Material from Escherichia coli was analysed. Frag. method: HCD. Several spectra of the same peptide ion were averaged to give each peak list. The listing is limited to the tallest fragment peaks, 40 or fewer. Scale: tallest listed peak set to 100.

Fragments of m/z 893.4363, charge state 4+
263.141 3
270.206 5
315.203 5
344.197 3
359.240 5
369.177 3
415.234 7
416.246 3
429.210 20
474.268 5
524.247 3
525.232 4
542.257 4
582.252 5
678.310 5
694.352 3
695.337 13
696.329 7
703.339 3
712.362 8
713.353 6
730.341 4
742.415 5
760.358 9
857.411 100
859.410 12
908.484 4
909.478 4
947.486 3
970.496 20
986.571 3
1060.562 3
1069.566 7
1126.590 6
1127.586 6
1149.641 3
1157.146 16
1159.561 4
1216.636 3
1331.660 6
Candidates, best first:
1) EANNLGIPVFAIVDTN[+0.9840]SDPDGVDFVIPGNDDAIR | 75%
2) EANN[+0.9840]LGIPVFAIVDTNSDPDGVDFVIPGNDDAIR | 5%
3) EAN[+0.9840]NLGIPVFAIVDTNSDPDGVDFVIPGNDDAIR | 5%
The site of the modification is ambiguous.
Protein: Small ribosomal subunit protein uS2 (rpsB, P0A7V0) | Protein's organism: Escherichia coli
Annotated peaks, taking the likeliest candidate:
344.197	int PVF
359.240	y3+
369.177	int PDGV
415.234	int PVFA
429.210	y8++
474.268	y4+
524.247	b5-H2O+
525.232	b5-NH3+
542.257	b5+
582.252	b6-NH3+
694.352	b7-H2O+
695.337	b7-NH3+
696.329	b7-NH3+ iso1
703.339	y6+
712.362	b7+
760.358	y7+
857.411	y8+
908.484	b9+
909.478	b9+ iso1
970.496	y9+
1069.566	y10+
1126.590	b11+
1127.586	b11+ iso1
1216.636	y11+
1331.660	y12+